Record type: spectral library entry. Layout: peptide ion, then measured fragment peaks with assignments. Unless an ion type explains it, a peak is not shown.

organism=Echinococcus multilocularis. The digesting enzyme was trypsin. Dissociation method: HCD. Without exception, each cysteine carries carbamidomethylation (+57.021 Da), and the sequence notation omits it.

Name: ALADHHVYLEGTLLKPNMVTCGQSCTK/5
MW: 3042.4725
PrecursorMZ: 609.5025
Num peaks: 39
212.103 44 internal-PN
234.090 8 internal-TC-CO
248.161 27 y2
262.086 14 internal-TC
343.144 40 internal-PNM
372.693 10 b7^2
408.192 27 y3
420.671 12 y7^2
442.213 13 internal-PNMV
454.223 38 b8^2
495.223 87 y4
510.766 19 b9^2
575.289 17 b10^2
575.790 20 b10^2 M+1
603.801 17 b11^2
606.256 21 y5-NH3
623.284 17 y5
645.317 90 b6
654.324 23 b12^2
654.822 23 b12^2 M+1
663.273 19 y6-NH3
680.304 100 y6
701.857 19 b13-H2O^2
710.862 8 b13^2
711.368 11 b13^2 M+1
744.378 37 b7
767.408 10 b14^2
823.309 16 y7-NH3
840.334 57 y7
907.445 30 b8
936.998 10 b17^2
937.502 13 b17^2 M+1
941.383 65 y8
1002.518 8 b18^2
1020.523 13 b9
1149.567 14 b10
1289.624 10 b12-H2O
1420.720 8 b13
1533.790 10 b14
Conf.: 0.99